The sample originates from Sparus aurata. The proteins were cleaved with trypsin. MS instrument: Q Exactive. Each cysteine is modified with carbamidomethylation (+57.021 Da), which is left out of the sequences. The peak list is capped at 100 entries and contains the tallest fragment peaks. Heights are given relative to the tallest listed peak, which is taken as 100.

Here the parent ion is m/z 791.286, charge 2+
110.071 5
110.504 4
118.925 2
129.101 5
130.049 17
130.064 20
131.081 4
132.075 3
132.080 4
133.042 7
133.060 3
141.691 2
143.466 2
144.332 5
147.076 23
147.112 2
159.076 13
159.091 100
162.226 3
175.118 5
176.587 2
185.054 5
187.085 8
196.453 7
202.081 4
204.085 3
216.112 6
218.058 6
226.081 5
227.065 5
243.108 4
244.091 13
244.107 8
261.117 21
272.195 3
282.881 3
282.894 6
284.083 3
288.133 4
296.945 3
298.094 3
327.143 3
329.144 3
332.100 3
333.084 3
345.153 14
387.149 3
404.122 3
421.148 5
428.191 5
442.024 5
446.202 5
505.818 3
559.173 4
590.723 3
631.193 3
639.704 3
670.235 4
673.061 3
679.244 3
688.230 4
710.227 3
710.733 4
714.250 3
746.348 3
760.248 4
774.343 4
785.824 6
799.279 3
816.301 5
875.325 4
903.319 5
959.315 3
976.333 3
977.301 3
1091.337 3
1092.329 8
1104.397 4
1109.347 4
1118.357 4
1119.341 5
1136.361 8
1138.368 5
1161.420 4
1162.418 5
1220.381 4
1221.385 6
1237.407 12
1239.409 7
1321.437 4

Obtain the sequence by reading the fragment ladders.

The neutral mass of the precursor (m/z 791.286, 2+) is 1580.557 Da.

The y ladder begins at 19.018 (water plus a proton) and is read from the C-terminus:
y1 147.076: +128.058 = Q
y2 261.117: +114.041 = N
y3 421.148: +160.031 = C(+57.02)
y? 679.244: +258.096 = perhaps E + E
y? 816.301: +137.057 = H
y? 976.333: +160.032 = C(+57.02)
y? 1136.361: +160.028 = C(+57.02)
y? 1237.407: +101.046 = T
Last y ion to whole peptide (MH+): 344.16 = an unread stretch

Starting from a proton (1.007), the b series reads from the N-terminus:
b2 159.076: +158.069 = a gap that could be A + S, or G + T
b3 345.153: +186.077 = W
b4 446.202: +101.049 = T
b? 903.319: +457.117 = an unread stretch
b? 1104.397: +201.078 = a gap that could be N + S
b? 1161.420: +57.023 = G
b? 1321.437: +160.017 = C(+57.02)
Subtract the last b ion from the whole peptide (MH+, less water): 242.12 = a gap that could be E + L/I, or N + Q

Together the steps give [gap 158.069]WTCCH[gap 201.078]GCNQ, with each open stretch written as its mass.

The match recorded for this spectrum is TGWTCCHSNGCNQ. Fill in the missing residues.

TG accounts for the 158.069 gap (calc. 158.069).
SN accounts for the 201.078 gap (calc. 201.075).
The whole peptide comes to 1580.555 Da, against 1580.557 measured.

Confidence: confident, 99%
What each peak is:
m/z 110.071: imm. H
m/z 130.049: y1-NH3+
m/z 131.081: a2+
m/z 133.042: imm. C(cam)
m/z 147.076: y1+
m/z 159.076: b2+
m/z 159.091: imm. W
m/z 202.081: internal SN
m/z 216.112: internal GW-CO
m/z 218.058: internal GC
m/z 243.108: y2-H2O+
m/z 244.091: y2-NH3+
m/z 244.107: internal GW
m/z 261.117: y2+
m/z 288.133: internal WT
m/z 298.094: internal CH
m/z 327.143: b3-H2O+
m/z 332.100: internal NGC
m/z 345.153: b3+
m/z 404.122: y3-NH3+
m/z 421.148: y3+
m/z 428.191: b4-H2O+
m/z 446.202: b4+
m/z 559.173: internal TCCH
m/z 679.244: y6+
m/z 799.279: y7-NH3+
m/z 816.301: y7+
m/z 875.325: a7+
m/z 903.319: b7+
m/z 976.333: y8+
m/z 1104.397: b9+
m/z 1118.357: y9-H2O+
m/z 1119.341: y9-NH3+
m/z 1136.361: y9+
m/z 1161.420: b10+
m/z 1162.418: b10+ M+1
m/z 1220.381: y10-NH3+
m/z 1221.385: y10-NH3+ M+1
m/z 1237.407: y10+
m/z 1321.437: b11+